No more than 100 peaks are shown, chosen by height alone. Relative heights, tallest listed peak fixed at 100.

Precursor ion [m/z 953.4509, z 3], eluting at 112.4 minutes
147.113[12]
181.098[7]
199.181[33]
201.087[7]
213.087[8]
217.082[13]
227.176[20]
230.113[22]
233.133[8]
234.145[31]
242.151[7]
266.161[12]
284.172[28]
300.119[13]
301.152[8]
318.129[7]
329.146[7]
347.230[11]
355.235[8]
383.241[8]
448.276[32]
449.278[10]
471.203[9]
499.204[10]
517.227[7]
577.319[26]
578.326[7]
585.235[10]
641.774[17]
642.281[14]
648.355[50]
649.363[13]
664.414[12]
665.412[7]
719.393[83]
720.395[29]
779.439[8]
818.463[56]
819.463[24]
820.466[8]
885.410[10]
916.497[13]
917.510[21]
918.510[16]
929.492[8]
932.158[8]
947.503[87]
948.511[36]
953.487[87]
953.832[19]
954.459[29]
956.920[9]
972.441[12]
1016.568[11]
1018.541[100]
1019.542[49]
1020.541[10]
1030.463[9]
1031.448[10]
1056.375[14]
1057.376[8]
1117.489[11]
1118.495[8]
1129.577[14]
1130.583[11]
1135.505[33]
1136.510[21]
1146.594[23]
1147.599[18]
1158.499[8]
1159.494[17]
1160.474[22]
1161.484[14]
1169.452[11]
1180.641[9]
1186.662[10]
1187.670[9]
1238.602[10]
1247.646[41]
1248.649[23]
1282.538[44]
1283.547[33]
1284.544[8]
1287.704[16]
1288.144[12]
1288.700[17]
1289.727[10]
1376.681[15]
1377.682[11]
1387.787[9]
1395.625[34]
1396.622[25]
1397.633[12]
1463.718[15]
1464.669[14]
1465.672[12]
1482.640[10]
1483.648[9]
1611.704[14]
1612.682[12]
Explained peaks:
1018.541,y(10)
947.503,y(9)
719.393,y(7)
818.463,y(8)
648.355,y(6)
1019.542,y(10) isotope
1282.538,b(10)
1247.646,y(12)
948.511,y(9) isotope
1395.625,b(11)
1283.547,b(10) isotope
1135.505,b(9)
199.181,a(2)
448.276,y(4)
234.145,y(2)
720.395,y(7) isotope
577.319,y(5)
1396.622,b(11) isotope
819.463,y(8) isotope
1248.649,y(12) isotope
1146.594,y(11)
230.113,TQ internal
1136.510,b(9) isotope
227.176,b(2)
1147.599,y(11) isotope
641.774,b(10)++
1376.681,y(13)
1463.718,y(14)
1129.577,y(11)-NH3
1611.704,b(13)
642.281,b(10)++ isotope
217.082,SE internal
649.363,y(6) isotope
300.119,SET-H2O internal
972.441,b(8)
147.113,y(1)
1397.633,b(11) 2nd isotope
347.230,y(3)
1377.682,y(13) isotope
1130.583,y(11)-NH3 isotope
1117.489,b(9)-H2O
449.278,y(4) isotope
1020.541,y(10) 2nd isotope
885.410,b(7)
1118.495,b(9)-H2O isotope
1284.544,b(10) 2nd isotope
355.235,b(3)
820.466,y(8) 2nd isotope
301.152,TQA internal
929.492,y(9)-H2O
578.326,y(5) isotope
329.146,QAE internal
201.087,AE internal
318.129,SET internal
242.151,LQ internal
Best candidate: LLQDYHDSYM[Oxidation]LSETQAEVAAETLSK
Match probability: 99%
Could also be: none close
Mass error: -0.7 ppm
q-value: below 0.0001
Order not fixed by the main ion series: D4-D7
Further peaks fit a co-eluting peptide: VM[Oxidation]DHPGNYVEPTIVTGLVHDAPIVHK, 3+, precursor 952.16. Ions: y(2) 284.172, y(3) 383.241, y(6) 664.414, y(7) 779.439, y(8) 916.497

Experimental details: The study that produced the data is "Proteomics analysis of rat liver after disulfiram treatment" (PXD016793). Sample: Rattus norvegicus. Experimental condition: strain: Sprague-Dawley; material: liver; treatment: none (standard diet alone); dose: 0 mg/kg body weight; medium: standard diet; time: 12 weeks. Enzyme: trypsin. Which instrument and fragmentation? Q Exactive and HCD.